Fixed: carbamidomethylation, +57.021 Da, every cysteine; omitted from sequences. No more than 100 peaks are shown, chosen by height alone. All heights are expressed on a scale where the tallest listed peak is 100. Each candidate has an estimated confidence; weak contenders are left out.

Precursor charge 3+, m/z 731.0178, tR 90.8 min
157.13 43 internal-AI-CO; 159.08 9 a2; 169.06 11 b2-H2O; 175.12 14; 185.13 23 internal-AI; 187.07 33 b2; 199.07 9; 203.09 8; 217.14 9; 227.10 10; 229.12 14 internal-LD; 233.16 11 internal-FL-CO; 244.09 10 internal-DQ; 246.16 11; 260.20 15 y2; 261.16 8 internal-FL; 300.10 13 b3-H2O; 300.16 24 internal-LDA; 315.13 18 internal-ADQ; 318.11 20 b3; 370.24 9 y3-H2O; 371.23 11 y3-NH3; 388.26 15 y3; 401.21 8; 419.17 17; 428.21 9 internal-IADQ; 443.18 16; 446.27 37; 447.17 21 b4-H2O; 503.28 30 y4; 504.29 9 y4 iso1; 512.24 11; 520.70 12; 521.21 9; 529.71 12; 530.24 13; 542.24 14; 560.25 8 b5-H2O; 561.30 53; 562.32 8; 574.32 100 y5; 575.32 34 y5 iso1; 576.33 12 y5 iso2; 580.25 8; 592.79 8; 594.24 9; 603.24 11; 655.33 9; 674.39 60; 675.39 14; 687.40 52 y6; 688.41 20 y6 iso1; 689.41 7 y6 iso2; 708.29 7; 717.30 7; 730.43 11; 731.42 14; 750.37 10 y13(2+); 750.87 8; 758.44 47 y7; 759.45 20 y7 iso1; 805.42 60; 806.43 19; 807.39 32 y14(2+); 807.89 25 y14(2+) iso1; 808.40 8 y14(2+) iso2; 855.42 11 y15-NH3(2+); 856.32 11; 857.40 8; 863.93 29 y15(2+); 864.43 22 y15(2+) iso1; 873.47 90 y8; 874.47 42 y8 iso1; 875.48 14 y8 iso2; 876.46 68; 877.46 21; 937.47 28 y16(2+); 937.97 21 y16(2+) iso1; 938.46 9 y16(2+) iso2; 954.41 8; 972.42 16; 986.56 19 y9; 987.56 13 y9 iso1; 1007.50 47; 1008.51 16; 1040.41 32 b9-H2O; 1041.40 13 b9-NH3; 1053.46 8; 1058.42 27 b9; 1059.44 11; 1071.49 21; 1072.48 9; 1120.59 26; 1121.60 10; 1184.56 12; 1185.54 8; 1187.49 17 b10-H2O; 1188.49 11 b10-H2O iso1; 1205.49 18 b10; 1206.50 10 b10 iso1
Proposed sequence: EGMFLNTQDFLDAIADQLK plus a sodium ion in place of a proton (+21.982 Da), site not determined 90%
Protein: Isocitrate dehydrogenase [NADP] (PSYICH_LOCUS5210, A0A9P0CM69)
Protein positions: 420-438

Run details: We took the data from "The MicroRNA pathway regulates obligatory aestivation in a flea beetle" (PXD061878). The analysed material came from Psylliodes chrysocephalus. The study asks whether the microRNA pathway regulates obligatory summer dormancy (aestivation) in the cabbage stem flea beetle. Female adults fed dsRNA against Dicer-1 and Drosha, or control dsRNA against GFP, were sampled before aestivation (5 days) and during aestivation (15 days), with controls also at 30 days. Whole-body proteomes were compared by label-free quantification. Sample details: material: whole body, adult females (pool of 4). Enzyme: trypsin. Fragment spectra were generated by HCD and measured on Q Exactive.